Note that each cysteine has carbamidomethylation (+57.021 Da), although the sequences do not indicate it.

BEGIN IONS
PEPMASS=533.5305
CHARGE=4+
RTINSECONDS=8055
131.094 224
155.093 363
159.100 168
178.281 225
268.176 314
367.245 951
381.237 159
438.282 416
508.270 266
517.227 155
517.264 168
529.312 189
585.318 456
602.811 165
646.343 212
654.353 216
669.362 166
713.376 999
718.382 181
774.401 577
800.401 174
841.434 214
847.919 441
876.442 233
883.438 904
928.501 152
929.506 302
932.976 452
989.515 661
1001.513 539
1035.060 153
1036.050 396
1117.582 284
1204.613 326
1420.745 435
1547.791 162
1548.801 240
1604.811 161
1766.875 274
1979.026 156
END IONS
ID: HLVAM(ox)QQYLSELTGFLHK
Confidence: 0.99
Also possible: none close
Elemental formula: C97H151N25O27S | Matched intensity: 85% | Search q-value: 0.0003 | Protein: WD repeat and coiled-coil-containing protein (Wdcp, Q6NV72) | Observed mass: 2130.093 Da
Fragment ions: c6 (713.376), c3 (367.245), z15^2 (883.438), z17^2 (989.515), c13^2 (774.401), c17^2 (1001.513), c5 (585.318), c16^2 (932.976), z14^2 (847.919), z12+H (1420.745), c4 (438.282), c1 (155.093), c10 (1204.613), c2 (268.176), z8+H (929.506), c9 (1117.582), z15+H (1766.875), z9^2 (508.270), z13+H (1548.801), c15^2 (876.442), z1 (131.094), c7 (841.434), z11^2 (646.343), z4+H (529.312), c10^2 (602.811), c13 (1547.791), c14 (1604.811), z3 (381.237), z17+H (1979.026), z8 (928.501)

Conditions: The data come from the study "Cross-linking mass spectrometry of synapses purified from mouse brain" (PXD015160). The sample derives from Mus musculus. Conditions of this sample: material: hippocampal synaptosomes; treatment: DSSO cross-linking. Protein cleavage by trypsin. Peptides were fragmented with ETD and the spectra were recorded on LTQ Orbitrap.